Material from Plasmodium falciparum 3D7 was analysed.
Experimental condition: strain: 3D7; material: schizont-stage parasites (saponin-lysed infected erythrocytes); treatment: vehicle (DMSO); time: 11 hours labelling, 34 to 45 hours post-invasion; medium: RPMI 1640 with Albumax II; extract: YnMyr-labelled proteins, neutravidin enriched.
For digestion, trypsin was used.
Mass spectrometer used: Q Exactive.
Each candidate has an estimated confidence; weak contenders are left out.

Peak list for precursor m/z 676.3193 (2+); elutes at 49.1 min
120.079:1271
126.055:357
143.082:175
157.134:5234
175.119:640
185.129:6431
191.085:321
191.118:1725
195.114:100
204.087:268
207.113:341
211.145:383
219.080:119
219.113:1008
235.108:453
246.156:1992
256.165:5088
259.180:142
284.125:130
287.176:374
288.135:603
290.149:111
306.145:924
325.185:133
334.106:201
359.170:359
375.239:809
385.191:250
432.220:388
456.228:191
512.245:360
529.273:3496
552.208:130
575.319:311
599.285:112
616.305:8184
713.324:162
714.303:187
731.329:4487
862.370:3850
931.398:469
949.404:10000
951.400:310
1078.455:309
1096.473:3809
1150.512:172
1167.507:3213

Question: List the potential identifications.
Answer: AIAFSMDSPGEAR (high)

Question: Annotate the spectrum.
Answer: 175.12 y1 +R, 246.16 y2 +A, 432.22 y4 +GE, 529.27 y5 +P, 616.31 y6 +S, 731.33 y7 +D, 862.37 y8 +M, 949.40 y9 +S, 1096.47 y10 +F, 1167.51 y11 +A, 185.13 b2 +AI, 256.17 b3 +A, 512.25 y5-NH3, 713.32 y7-H2O, 714.30 y7-NH3, 931.40 y9-H2O, 1078.46 y10-H2O, 157.13 a2, 191.09 internal-SM-CO, 191.12 internal-AF-CO, 207.11 internal-FS-CO, 219.08 internal-SM, 219.11 internal-AF, 235.11 internal-FS, 284.13 internal-PGE, 288.14 internal-AFS-H2O, 306.15 internal-AFS, 334.11 internal-SMD, 120.08 immonium F

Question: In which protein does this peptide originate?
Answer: Inner membrane complex sub-compartment protein 3 (PF3D7_1460600, Q8IKM6), residues 123 to 135.

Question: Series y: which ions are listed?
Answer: y1, y2, y4, y5, y6, y7, y8, y9, y10 and y11.